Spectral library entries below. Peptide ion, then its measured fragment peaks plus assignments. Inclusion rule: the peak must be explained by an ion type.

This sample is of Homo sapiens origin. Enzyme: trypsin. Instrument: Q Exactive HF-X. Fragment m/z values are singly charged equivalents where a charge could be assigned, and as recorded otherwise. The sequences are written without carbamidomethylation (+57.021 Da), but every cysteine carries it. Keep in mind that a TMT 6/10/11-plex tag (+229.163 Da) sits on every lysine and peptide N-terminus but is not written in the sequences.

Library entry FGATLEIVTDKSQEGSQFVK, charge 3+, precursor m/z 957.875
BEGIN PEAKS
mz=230.170 int=100 <tag ion>
mz=349.243 int=11 <a(1)>
mz=376.276 int=57 <y(1)>
mz=377.238 int=15 <b(1)>
mz=434.260 int=9 <b(2)>
mz=475.344 int=15 <y(2)>
mz=477.303 int=6 <a(3)>
mz=505.298 int=20 <b(3)>
mz=606.345 int=22 <b(4)>
mz=622.414 int=13 <y(3)>
mz=719.430 int=12 <b(5)>
mz=750.472 int=5 <y(4)>
mz=837.504 int=6 <y(5)>
mz=848.472 int=40 <b(6)>
mz=894.526 int=23 <y(6)>
mz=961.556 int=25 <b(7)>
mz=1023.569 int=10 <y(7)>
mz=1060.625 int=14 <b(8)>
mz=1151.623 int=4 <y(8)>
mz=1238.660 int=14 <y(9)>
mz=1276.700 int=25 <b(10)>
mz=1595.918 int=63 <y(10)>
mz=1633.958 int=12 <b(11)>
mz=1710.944 int=8 <y(11)>
mz=1720.994 int=9 <b(12)>
mz=1811.995 int=18 <y(12)>
mz=1849.054 int=10 <b(13)>
mz=1911.064 int=12 <y(13)>
mz=1978.090 int=21 <b(14)>
mz=2024.144 int=11 <y(14)>
mz=2035.114 int=5 <b(15)>
mz=2153.191 int=8 <y(15)>
mz=2232.189 int=4 <b(17)-H2O>
mz=2266.273 int=6 <y(16)>
mz=2367.318 int=10 <y(17)>
mz=2397.271 int=17 <b(18)>
mz=2495.363 int=19 <y(19)>
END PEAKS
Probability correct: 0.99

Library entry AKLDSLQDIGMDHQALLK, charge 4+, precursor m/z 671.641
BEGIN PEAKS
mz=101.071 int=6 <immonium Q>
mz=104.053 int=3 <immonium M>
mz=110.071 int=56 <immonium H>
mz=201.123 int=3 <SL internal>
mz=225.098 int=5 <DH-CO internal>
mz=230.170 int=26 <tag ion>
mz=253.093 int=4 <DH internal>
mz=266.125 int=5 <HQ internal>
mz=376.276 int=38 <y(1)>
mz=489.360 int=32 <y(2)>
mz=602.444 int=23 <y(3)>
mz=673.482 int=39 <y(4)>
mz=784.514 int=8 <y(5)-NH3>
mz=801.540 int=11 <y(5)>
mz=886.576 int=41 <b(4)>
mz=938.598 int=4 <y(6)>
mz=973.608 int=12 <b(5)>
mz=1058.696 int=6 <a(6)>
mz=1086.692 int=12 <b(6)>
mz=1186.755 int=3 <a(7)>
mz=1214.752 int=14 <b(7)>
mz=1312.756 int=4 <b(8)-NH3>
mz=1329.779 int=100 <b(8)>
mz=1442.863 int=14 <b(9)>
mz=1499.886 int=28 <b(10)>
mz=1630.925 int=5 <b(11)>
mz=1745.952 int=53 <b(12)>
mz=1855.017 int=7 <a(13)>
mz=1883.013 int=21 <b(13)>
mz=1983.075 int=4 <a(14)>
mz=2011.069 int=18 <b(14)>
mz=2082.106 int=9 <b(15)>
END PEAKS
Probability correct: 0.99

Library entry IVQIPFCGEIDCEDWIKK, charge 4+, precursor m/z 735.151
BEGIN PEAKS
mz=101.071 int=4 <immonium Q>
mz=102.055 int=2 <immonium E>
mz=120.081 int=6 <immonium F>
mz=133.043 int=11 <immonium C(cam)>
mz=187.071 int=2 <GE internal>
mz=217.134 int=22 <PF-CO internal>
mz=218.059 int=5 <CG internal>
mz=230.170 int=28 <tag ion>
mz=245.129 int=10 <PF internal>
mz=315.259 int=6 <a(1)>
mz=343.254 int=16 <b(1)>
mz=347.102 int=13 <CGE internal>
mz=376.276 int=16 <y(1)>
mz=405.107 int=2 <DCE internal>
mz=405.159 int=6 <PFC internal>
mz=442.323 int=27 <b(2)>
mz=542.387 int=9 <a(3)>
mz=570.382 int=100 <b(3)>
mz=591.222 int=5 <PFCGE internal>
mz=655.471 int=11 <a(4)>
mz=683.466 int=79 <b(4)>
mz=733.534 int=15 <y(2)>
mz=780.519 int=2 <b(5)>
mz=846.618 int=10 <y(3)>
mz=899.592 int=2 <a(6)>
mz=927.588 int=9 <b(6)>
mz=1032.698 int=42 <y(4)>
mz=1147.725 int=13 <y(5)>
mz=1276.767 int=9 <y(6)>
mz=1436.798 int=32 <y(7)>
mz=1551.825 int=44 <y(8)>
mz=1664.910 int=24 <y(9)>
mz=1775.939 int=2 <y(10)-H2O>
mz=1793.952 int=5 <y(10)>
mz=1850.974 int=27 <y(11)>
mz=1993.980 int=5 <y(12)-NH3>
mz=2011.003 int=20 <y(12)>
END PEAKS
Probability correct: 0.99

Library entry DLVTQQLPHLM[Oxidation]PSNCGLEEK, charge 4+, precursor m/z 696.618
BEGIN PEAKS
mz=101.071 int=14 <immonium Q>
mz=110.071 int=41 <immonium H>
mz=133.043 int=15 <immonium C(cam)>
mz=230.170 int=97 <tag ion>
mz=317.202 int=10 <a(1)>
mz=345.197 int=12 <b(1)>
mz=376.275 int=87 <y(1)>
mz=430.282 int=9 <a(2)>
mz=458.281 int=22 <b(2)>
mz=487.308 int=20 <y(2)-H2O>
mz=495.238 int=13 <PHLM[Oxidation] internal>
mz=505.319 int=79 <y(2)>
mz=557.350 int=49 <b(3)>
mz=616.352 int=34 <y(3)-H2O>
mz=634.361 int=100 <y(3)>
mz=640.386 int=21 <b(4)-H2O>
mz=658.397 int=27 <b(4)>
mz=747.445 int=13 <y(4)>
mz=768.443 int=10 <b(5)-H2O>
mz=786.456 int=23 <b(5)>
mz=804.468 int=20 <y(5)>
mz=914.515 int=49 <b(6)>
mz=1027.599 int=52 <b(7)>
mz=1261.711 int=57 <b(9)>
mz=1346.800 int=14 <a(10)>
mz=1374.794 int=45 <b(10)>
mz=1457.830 int=21 <b(11)-CH4SO>
mz=1521.830 int=77 <b(11)>
mz=1819.958 int=12 <b(14)>
mz=1973.012 int=11 <b(16)-CH4SO>
mz=2037.003 int=10 <b(16)>
END PEAKS
Probability correct: 0.99